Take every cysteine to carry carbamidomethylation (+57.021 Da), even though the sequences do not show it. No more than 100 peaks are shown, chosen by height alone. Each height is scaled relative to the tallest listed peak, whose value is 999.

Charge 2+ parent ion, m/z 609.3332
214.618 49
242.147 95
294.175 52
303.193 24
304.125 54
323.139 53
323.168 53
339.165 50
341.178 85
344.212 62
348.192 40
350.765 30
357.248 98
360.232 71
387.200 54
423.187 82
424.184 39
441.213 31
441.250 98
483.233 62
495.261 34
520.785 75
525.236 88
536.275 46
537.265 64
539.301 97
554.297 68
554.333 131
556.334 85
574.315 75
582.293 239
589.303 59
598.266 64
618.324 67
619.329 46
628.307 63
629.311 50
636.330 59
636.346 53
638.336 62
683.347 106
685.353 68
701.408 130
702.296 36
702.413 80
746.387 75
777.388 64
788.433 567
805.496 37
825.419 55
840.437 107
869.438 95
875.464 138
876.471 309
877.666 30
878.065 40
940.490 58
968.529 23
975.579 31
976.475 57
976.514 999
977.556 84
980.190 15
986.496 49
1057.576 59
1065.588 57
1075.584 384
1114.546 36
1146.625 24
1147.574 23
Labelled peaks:
242.15,b3
348.19,internal SFL
423.19,internal TSSF
441.25,y3
495.26,internal SFLF
554.33,y4
701.41,y5
702.41,y5 isotope
788.43,y6
875.46,y7
976.51,y8
1057.58,y9-H2O
1075.58,y9
1146.63,y10
Rank 1: AAVTSSFLFFK
Confidence in the match: near certain
Runners-up: none close
Formula: C60H88N12O15
Calculated mass: 1216.6492 Da
Error: +2.2 ppm
Explained intensity: 44%
Backbone bonds with an ion: 8 of 10
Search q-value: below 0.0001
Organism: Flavobacterium johnsoniae
Precursor neutral mass: 1216.652 Da
Stretches of unproven order: F9-K11

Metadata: Sample from Flavobacterium johnsoniae. Experimental condition: medium: CYE medium. Peptides were generated by digestion with trypsin. The peptides were measured on timsTOF Pro.